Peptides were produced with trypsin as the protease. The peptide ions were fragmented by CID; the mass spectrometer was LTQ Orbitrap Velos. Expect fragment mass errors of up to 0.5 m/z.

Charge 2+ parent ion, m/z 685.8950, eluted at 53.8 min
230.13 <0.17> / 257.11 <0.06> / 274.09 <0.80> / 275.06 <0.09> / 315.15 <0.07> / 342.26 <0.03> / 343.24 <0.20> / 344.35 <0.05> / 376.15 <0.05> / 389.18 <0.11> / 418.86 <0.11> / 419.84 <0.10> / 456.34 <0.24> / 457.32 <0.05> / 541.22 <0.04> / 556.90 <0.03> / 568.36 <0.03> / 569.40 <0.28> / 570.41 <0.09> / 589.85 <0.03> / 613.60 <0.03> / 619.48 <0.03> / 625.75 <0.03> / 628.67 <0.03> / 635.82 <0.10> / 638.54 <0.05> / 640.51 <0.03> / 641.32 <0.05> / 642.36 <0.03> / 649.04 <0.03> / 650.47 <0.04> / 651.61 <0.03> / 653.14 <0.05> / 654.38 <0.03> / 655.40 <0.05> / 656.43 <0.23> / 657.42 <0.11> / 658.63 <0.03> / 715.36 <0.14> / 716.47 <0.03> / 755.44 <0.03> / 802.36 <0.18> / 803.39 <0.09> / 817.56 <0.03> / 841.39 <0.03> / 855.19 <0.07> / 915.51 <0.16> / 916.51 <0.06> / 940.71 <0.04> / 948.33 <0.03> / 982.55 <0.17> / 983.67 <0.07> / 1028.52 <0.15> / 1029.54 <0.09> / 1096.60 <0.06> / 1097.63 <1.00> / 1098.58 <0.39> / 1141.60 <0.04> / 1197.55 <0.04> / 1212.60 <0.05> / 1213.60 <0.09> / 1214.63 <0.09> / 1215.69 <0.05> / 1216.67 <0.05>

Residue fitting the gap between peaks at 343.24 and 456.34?
Between the peaks lies a gap of 113.10, matching leucine or isoleucine (L/I), for which the residue mass is 113.08.

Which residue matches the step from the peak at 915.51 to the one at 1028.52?
With a residue mass of 113.08, leucine or isoleucine (L/I) matches the gap of 113.01.

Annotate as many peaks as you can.
274.09 = y2 +VR | 389.18 = y3 +D | 715.36 = y6 +PND | 802.36 = y7 +S | 915.51 = y8 +L | 1028.52 = y9 +L | 343.24 = b1 +[TMT6plex]-L | 456.34 = b2 +L | 569.40 = b3 +L | 656.43 = b4 +S | 982.55 = b7 +PND | 1097.63 = b8 +D | 257.11 = y2-NH3 | 638.54 = b4-H2O | 315.15 = a1 | 457.32 = b2 M+1 | 570.41 = b3 M+1 | 657.42 = b4 M+1 | 716.47 = y6 M+1 | 803.39 = y7 M+1 | 916.51 = y8 M+1 | 983.67 = b7 M+1 | 1029.54 = y9 M+1 | 1098.58 = b8 M+1

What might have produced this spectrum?
[TMT6plex]-LLLSPNDDVR, almost certain

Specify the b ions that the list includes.
b1, b2, b3, b4, b7 and b8.

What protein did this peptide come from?
Importin subunit alpha (PCAL00307_LOCUS4917, A0A6S8SBV1), residues 165 to 174; the same sequence is also encoded elsewhere (other genes: 1).

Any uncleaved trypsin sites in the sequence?
No site was missed.

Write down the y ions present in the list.
y2, y3, y6, y7, y8 and y9.